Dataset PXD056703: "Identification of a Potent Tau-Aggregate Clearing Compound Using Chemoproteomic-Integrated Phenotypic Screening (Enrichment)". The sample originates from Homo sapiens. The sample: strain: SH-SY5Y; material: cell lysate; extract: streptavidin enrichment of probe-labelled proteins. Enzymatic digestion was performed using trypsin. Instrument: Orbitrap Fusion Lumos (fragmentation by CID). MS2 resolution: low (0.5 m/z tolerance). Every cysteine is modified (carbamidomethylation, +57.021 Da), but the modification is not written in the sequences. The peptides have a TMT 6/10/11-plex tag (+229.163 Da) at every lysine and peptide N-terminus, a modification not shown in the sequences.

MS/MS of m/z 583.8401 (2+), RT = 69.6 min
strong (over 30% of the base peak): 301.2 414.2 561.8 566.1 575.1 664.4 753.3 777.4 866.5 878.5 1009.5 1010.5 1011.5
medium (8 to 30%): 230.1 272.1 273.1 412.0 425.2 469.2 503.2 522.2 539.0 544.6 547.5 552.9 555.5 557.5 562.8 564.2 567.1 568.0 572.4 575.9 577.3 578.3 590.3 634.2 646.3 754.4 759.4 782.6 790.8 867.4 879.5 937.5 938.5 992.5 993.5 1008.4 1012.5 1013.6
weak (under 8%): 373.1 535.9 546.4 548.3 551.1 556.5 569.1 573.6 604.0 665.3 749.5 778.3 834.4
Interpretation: ALYSLTNR 99%
Mods: only the fixed ones; Molecular formula: C49[13C]4H88N13[15N]O15; Theoretical neutral mass: 1165.6658 Da; Mass error: -0.1 ppm; Share of listed intensity explained: 46%; Bond coverage: 7 of 7; Protein: Lipid droplet-associated hydrolase (LDAH, Q9H6V9); Protein's organism: Homo sapiens; Observed mass: 1165.666 Da; Stretches of unproven order: none
What each peak is: [(272.1, "y2-NH3"), (273.1, "a1"), (301.2, "b1"), (373.1, "y3-NH3"), (414.2, "b2"), (503.2, "y4"), (575.1, "parent-H2O++"), (577.3, "b3"), (590.3, "y5"), (646.3, "b4-H2O"), (664.4, "b4"), (665.3, "b4 M+1"), (749.5, "a5"), (753.3, "y6"), (754.4, "y6 M+1"), (759.4, "b5-H2O"), (777.4, "b5"), (778.3, "b5 M+1"), (866.5, "y7"), (867.4, "y7 M+1"), (878.5, "b6"), (879.5, "b6 M+1"), (992.5, "b7"), (993.5, "b7 M+1")]